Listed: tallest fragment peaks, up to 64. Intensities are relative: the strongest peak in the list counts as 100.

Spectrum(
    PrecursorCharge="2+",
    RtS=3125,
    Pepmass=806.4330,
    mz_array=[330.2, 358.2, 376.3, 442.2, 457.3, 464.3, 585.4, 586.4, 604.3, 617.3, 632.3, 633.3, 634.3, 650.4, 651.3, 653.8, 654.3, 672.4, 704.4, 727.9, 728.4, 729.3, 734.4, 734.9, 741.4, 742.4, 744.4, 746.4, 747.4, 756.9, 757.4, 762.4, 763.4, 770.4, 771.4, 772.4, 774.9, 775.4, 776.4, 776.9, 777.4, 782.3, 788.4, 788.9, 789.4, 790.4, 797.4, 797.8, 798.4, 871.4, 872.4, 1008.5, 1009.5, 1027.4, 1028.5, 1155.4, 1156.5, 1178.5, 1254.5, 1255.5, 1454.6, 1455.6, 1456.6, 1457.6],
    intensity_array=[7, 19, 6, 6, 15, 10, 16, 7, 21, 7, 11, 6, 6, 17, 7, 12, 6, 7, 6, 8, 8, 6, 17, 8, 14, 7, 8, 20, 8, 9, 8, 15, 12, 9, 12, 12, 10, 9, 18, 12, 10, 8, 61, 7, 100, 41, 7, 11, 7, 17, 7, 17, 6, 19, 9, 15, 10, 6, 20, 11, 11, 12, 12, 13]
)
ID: (+229.16)-QVQSQAHGLQMR
Reliability: almost certain, 99%
Next best: n/a
Modifications: a TMT 6/10/11-plex tag on the N-terminus
Elemental formula: C64[13C]4H115N22[15N]O20S
Theoretical neutral mass: 1610.8514 Da
Precursor mass error: +0.0 ppm
Explained intensity: 33%
Backbone bonds with an ion: 8 of 11
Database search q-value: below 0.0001
Precursor neutral mass: 1610.851 Da
Stretches of unproven order: Q5-A6, G8-L9, M11-R12
Annotated peaks: {"330.2": "a1", "358.2": "b1", "457.3": "b2", "585.4": "b3", "604.3": "y5", "653.8": "b10(2+)", "654.3": "b4-H2O", "672.4": "b4", "741.4": "y6", "742.4": "y6 isotope", "772.4": "a5", "782.3": "b5-H2O", "797.4": "prec-H2O(2+)", "871.4": "b6", "872.4": "b6 isotope", "1008.5": "b7", "1027.4": "y9", "1028.5": "y9 isotope", "1155.4": "y10", "1156.5": "y10 isotope", "1178.5": "b9", "1254.5": "y11", "1255.5": "y11 isotope"}

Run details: The study's record names Homo sapiens and Bos taurus. Digestion of the proteins employed trypsin. Spectra were recorded on Orbitrap Fusion Lumos using CID fragmentation. Fragment tolerance: 0.5 m/z.